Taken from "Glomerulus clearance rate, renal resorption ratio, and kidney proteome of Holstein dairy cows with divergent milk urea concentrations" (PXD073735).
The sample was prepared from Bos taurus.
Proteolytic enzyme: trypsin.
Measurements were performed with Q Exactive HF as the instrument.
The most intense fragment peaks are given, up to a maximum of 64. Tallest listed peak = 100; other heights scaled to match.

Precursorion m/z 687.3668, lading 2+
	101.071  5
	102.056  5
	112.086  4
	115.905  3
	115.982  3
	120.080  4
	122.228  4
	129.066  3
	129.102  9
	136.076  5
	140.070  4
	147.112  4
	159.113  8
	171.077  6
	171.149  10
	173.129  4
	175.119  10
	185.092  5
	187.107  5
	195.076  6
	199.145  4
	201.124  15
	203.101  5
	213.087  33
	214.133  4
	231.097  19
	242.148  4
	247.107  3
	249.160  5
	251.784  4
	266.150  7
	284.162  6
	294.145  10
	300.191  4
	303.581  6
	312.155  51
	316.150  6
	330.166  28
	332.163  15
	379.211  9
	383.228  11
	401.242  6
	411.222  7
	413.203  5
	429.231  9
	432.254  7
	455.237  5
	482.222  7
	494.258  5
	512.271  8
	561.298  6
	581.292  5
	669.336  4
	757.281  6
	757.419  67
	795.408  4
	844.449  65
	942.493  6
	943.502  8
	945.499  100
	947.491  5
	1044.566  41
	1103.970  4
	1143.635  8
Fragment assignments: 175.119 (y1), 432.254 (y4), 561.298 (y5), 757.419 (y7), 379.211 (y7++), 844.449 (y8), 945.499 (y9), 1044.566 (y10), 1143.635 (y11), 231.097 (b2), 330.166 (b3), 429.231 (b4), 213.087 (b2-H2O), 312.155 (b3-H2O), 411.222 (b4-H2O), 512.271 (b5-H2O), 102.056 (a1), 203.101 (a2), 171.149 (int VV-CO), 173.129 (int TV-CO), 185.092 (int SP), 199.145 (int VV), 201.124 (int TV), 266.150 (int SPV-H2O), 284.162 (int SPV), 300.191 (int TVV), 413.203 (int SPVE), 112.086 (immonium R-NH3)
Shortlist:
  ETVVTSPVEGTVR	99%
Modified residues: none
Chemical formula: C58H100N16O22
Mass error: -0.6 ppm
Intensity explained: 73%
Backbone bonds with an ion: 8 of 12
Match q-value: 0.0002
Protein: Pyruvate carboxylase, mitochondrial (PC, Q29RK2)
Location: 1146-1158
Peptide ends: one end was not made by the enzyme